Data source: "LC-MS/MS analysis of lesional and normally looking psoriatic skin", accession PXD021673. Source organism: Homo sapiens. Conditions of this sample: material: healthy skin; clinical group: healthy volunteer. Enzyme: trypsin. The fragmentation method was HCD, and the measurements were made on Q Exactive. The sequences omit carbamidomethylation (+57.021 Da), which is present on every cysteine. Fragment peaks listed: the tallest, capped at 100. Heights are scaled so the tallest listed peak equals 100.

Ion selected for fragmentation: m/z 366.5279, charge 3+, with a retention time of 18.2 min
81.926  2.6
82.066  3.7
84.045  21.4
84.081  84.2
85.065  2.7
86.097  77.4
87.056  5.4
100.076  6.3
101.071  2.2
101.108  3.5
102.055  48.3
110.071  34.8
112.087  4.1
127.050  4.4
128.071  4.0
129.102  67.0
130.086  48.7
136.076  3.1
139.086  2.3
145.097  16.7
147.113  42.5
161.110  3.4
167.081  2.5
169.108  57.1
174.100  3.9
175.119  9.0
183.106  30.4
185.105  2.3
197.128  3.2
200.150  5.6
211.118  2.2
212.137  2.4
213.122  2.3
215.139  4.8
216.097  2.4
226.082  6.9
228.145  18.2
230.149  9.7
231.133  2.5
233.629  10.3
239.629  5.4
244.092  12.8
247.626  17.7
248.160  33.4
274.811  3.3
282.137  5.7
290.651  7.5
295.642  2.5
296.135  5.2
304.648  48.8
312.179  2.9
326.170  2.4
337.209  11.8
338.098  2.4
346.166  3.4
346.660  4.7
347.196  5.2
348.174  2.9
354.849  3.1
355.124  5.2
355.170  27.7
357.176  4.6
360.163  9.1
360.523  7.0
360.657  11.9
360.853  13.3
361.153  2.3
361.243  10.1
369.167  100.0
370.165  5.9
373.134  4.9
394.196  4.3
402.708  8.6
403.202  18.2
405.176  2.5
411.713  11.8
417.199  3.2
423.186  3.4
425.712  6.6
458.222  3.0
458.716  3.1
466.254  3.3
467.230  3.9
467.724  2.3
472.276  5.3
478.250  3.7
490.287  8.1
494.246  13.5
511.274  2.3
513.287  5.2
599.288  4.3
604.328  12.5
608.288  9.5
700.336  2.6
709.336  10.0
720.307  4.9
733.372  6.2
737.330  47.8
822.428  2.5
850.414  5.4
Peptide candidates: {"RAHENEITK": "99%"}
PTMs: none
Elemental formula: C45H76N16O16
Matched intensity: 77%
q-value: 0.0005
Source protein: Decorin (DCN, P07585)
Location: 156-164
Protein's organism: Homo sapiens
Peptide ends: one end was not made by the enzyme
Order not shown by the fragments: R1-A2
Ion assignments:
* 147.11 = y1+
* 248.16 = y2+
* 361.24 = y3+
* 490.29 = y4+
* 604.33 = y5+
* 733.37 = y6+
* 228.15 = b2+
* 183.11 = b3++
* 494.25 = b4+
* 247.63 = b4++
* 608.29 = b5+
* 304.65 = b5++
* 737.33 = b6+
* 369.17 = b6++
* 850.41 = b7+
* 425.71 = b7++
* 129.10 = y1-H2O+
* 130.09 = y1-NH3+
* 230.15 = y2-H2O+
* 231.13 = y2-NH3+
* 472.28 = y4-H2O+
* 211.12 = b2-NH3+
* 347.20 = b3-H2O+
* 348.17 = b3-NH3+
* 174.10 = b3-H2O++
* 295.64 = b5-H2O++
* 296.14 = b5-NH3++
* 720.31 = b6-NH3+
* 360.16 = b6-H2O++
* 360.66 = b6-NH3++
* 417.20 = b7-NH3++
* 467.23 = b8-H2O++
* 467.72 = b8-NH3++
* 200.15 = a2+
* 337.21 = a3+
* 466.25 = a4+
* 709.34 = a6+
* 360.52 = parent-H2O+++
* 360.85 = parent-NH3+++
* 197.13 = IT-H2O internal
* 215.14 = IT internal
* 216.10 = EN-CO internal
* 226.08 = EN-H2O internal
* 244.09 = EN internal
* 355.12 = ENE-H2O internal
* 357.18 = NEI internal
* 373.13 = ENE internal
* 458.22 = NEIT internal
* 84.05 = E-H2O immonium
* 84.08 = K-NH3 immonium
* 86.10 = L/I immonium
* 87.06 = N immonium
* 101.11 = K immonium
* 102.06 = E immonium
* 110.07 = H immonium
* 112.09 = R-NH3 immonium